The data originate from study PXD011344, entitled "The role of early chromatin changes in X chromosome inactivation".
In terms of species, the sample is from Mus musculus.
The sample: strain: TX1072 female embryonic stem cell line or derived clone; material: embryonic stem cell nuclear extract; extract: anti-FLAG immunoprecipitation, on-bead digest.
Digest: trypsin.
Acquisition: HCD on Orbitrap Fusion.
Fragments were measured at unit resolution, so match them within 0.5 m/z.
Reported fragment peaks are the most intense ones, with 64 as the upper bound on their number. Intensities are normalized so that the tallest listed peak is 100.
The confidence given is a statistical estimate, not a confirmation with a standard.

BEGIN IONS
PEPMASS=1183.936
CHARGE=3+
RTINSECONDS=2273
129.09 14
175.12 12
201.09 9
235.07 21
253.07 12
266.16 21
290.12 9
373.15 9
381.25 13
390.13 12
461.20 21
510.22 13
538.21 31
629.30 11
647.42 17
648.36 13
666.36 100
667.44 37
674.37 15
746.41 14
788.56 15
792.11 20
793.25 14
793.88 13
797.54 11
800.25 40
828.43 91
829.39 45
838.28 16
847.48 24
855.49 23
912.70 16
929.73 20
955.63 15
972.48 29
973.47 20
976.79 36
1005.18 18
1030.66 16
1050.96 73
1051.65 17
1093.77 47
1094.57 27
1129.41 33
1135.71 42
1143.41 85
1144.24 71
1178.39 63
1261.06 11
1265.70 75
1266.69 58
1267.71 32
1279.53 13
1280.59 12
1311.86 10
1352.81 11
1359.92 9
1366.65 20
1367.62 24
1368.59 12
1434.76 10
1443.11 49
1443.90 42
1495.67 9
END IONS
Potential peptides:
1. WVDHKPASNVQTETVMQPHVPHAITVSVANEK | 90%
Mods: none | Intensity explained: 55% | Bond coverage: 15 of 31 | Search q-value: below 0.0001 | Source protein: Kinesin-like protein KIF23 (Kif23, E9Q5G3) | Neutral mass: 3548.786 Da
What each peak is:
| m/z | ion |
|---|---|
| 390.13 | y3+ +NEK |
| 461.20 | y4+ +A |
| 647.42 | y6+ +SV |
| 746.41 | y7+ +V |
| 847.48 | y8+ +T |
| 1265.70 | y12+ |
| 929.73 | y17++ |
| 1443.11 | y27++ |
| 1005.18 | y28+++ +K |
| 1050.96 | y29+++ +H |
| 538.21 | b4+ |
| 666.36 | b5+ +K |
| 797.54 | b14++ |
| 912.70 | b16++ +VM |
| 976.79 | b17++ +Q |
| 1093.77 | b19++ +PH |
| 1143.41 | b20++ +V |
| 1495.67 | b27++ |
| 1030.66 | b28+++ +V |
| 129.09 | y1-H2O+ |
| 629.30 | y6-H2O+ |
| 510.22 | a4+ |
| 373.15 | a3+ or y3-NH3+ |
| 800.25 | y15++ or y22-H2O+++ |
| 1135.71 | y21-H2O++ or b31+++ |
| 1178.39 | parent-H2O+++ |
| 667.44 | b5+ iso1 |
| 1266.69 | y12+ iso1 |